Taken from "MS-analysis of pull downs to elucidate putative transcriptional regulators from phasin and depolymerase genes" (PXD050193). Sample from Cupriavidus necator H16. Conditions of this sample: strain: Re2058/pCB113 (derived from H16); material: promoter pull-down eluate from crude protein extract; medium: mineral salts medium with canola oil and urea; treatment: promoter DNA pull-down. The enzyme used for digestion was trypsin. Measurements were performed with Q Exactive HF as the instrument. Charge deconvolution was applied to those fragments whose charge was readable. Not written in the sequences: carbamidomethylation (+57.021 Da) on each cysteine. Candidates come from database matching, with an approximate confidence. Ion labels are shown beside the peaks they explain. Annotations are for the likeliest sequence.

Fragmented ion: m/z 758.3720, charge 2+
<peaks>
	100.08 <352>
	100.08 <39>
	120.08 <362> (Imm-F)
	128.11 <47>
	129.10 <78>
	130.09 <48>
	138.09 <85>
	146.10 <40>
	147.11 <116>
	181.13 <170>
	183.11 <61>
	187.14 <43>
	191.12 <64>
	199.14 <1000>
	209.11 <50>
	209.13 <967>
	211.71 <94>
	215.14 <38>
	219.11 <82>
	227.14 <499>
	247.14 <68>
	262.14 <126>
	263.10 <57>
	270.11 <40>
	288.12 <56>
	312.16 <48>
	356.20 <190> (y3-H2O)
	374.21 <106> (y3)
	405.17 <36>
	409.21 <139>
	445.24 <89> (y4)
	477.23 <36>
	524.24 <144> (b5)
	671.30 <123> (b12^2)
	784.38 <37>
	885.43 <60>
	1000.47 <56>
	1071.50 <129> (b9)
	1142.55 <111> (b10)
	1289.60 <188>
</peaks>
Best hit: [Gln->pyro-Glu]-QALMPFERDAAQR [90%]
Modifications: cyclisation to pyroglutamate on the N-terminus
Elemental formula: C65H102N20O20S
Monoisotopic mass: 1514.7300 Da
Error: -0.4 ppm
Backbone bonds with an ion: 4 of 12
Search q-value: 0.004
Source protein: Transketolase, plasmid (cbbTP, P21726)
Organism: Cupriavidus necator
Measured neutral mass: 1514.729 Da